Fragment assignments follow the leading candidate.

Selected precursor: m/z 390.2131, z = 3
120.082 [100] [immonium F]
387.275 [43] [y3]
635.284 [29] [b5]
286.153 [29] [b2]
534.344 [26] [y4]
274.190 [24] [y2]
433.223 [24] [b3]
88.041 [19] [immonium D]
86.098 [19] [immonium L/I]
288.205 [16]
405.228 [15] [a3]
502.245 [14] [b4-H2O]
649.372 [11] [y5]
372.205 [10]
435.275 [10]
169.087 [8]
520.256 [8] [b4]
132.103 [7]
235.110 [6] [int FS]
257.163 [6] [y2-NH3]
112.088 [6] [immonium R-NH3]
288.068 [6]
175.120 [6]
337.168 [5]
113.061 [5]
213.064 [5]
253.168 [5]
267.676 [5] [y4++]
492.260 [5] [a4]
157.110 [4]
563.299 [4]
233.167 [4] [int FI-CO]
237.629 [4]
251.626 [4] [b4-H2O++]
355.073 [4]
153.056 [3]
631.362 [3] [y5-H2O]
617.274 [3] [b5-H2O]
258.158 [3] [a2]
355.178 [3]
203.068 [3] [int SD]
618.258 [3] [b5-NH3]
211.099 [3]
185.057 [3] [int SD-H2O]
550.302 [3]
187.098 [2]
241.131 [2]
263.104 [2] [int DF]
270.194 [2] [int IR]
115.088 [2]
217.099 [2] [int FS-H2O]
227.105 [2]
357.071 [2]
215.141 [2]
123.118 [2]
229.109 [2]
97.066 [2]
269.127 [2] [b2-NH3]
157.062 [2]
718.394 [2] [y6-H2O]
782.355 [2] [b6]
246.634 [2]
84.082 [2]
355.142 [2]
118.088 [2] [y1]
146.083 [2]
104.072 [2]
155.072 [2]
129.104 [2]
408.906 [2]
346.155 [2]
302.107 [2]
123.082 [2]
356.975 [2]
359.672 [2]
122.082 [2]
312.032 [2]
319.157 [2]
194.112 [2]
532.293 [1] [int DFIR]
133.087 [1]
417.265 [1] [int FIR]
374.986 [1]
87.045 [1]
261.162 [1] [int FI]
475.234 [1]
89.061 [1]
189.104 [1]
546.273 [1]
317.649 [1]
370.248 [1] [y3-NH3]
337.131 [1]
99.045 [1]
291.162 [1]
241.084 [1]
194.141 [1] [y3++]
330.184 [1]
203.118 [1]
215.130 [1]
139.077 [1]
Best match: REFSDFIRV
Certainty: 99%
Mods: none
Precursor error: +11.8 ppm
Matched intensity: 71%
Bond coverage: 7 of 8
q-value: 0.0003
Taxon: Homo sapiens
Precursor neutral mass: 1167.617 Da
Residues whose order the peaks leave open: R1-E2

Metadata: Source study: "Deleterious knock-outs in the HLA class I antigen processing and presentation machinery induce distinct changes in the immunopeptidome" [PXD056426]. organism=Homo sapiens. Sample conditions: strain: HAP1; material: cultured cells; extract: HLA class I immunopeptides (W6/32 immunoprecipitation). Digestion: none; peptides measured without protease treatment. Precursors were fragmented using HCD; instrument: Q Exactive HF.